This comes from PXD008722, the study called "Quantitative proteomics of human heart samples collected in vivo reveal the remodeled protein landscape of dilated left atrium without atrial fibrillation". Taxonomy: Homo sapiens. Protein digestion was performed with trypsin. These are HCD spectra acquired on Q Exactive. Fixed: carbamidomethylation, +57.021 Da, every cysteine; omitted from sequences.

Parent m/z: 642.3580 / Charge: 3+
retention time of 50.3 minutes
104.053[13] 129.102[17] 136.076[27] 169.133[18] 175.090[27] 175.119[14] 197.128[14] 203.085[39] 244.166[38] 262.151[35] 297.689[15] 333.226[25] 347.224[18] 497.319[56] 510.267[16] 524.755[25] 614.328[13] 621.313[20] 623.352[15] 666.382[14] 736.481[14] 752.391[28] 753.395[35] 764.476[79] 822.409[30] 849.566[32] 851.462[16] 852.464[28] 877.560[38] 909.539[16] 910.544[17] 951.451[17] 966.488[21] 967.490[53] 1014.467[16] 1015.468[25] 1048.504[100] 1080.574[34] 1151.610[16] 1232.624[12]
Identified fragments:
169.13,PV-28 internal
175.12,y1
197.13,PV internal
262.15,y2
297.69,b5(2+)
347.22,b6(2+)
497.32,b4
524.76,y9(2+)
736.48,a7
764.48,b7
822.41,y7
849.57,a8
877.56,b8
951.45,y8
1048.50,y9
1232.62,y11
Putative peptide: RILNPVAIPEGQFIDSR [very strong, 99%]
Elemental formula: C86H141N25O25; Theoretical neutral mass: 1924.0530 Da; Intensity explained: 48%; Bond coverage: 9 of 16; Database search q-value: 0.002; Taxon: Homo sapiens